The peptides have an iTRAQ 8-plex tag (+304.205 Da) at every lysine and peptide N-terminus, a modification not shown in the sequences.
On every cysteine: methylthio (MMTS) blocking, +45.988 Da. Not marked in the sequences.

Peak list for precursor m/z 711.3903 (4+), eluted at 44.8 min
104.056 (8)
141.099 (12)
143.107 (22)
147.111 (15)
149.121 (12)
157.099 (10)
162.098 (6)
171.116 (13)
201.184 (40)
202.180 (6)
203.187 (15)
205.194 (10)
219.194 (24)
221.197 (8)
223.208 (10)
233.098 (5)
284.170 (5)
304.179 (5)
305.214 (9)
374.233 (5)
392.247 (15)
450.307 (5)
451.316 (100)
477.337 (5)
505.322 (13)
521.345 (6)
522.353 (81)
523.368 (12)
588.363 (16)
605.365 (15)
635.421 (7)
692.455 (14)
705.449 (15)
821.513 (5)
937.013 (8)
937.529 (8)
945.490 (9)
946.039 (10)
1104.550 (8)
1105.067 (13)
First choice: SITVTQDEGIRPSTTMEGLAK (prob. 90%)
Modified residues: only the fixed ones
Molecular formula: C107[13C]14H208N32[15N]2O41S
Monoisotopic mass: 2841.5367 Da
Precursor mass error: -1.6 ppm
Share of listed intensity explained: 46%
Bond coverage: 8 of 20
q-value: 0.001
Protein's organism: Homo sapiens
Identified fragments: [(451.32, "y1 +K"), (522.35, "y2 +A"), (692.46, "y4 +GL"), (821.51, "y5 +E"), (392.25, "b1 +S"), (505.32, "b2 +I"), (705.45, "b4 +TV"), (1104.55, "b18^2+"), (588.36, "b3-H2O"), (937.01, "b15-H2O^2+"), (477.34, "a2")]

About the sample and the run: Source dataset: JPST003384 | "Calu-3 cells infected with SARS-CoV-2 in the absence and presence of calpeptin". Sampled organism(s): Homo sapiens. The sample: strain: Calu-3; material: cells. Enzyme used for proteolysis: trypsin. Acquired on TripleTOF 5600.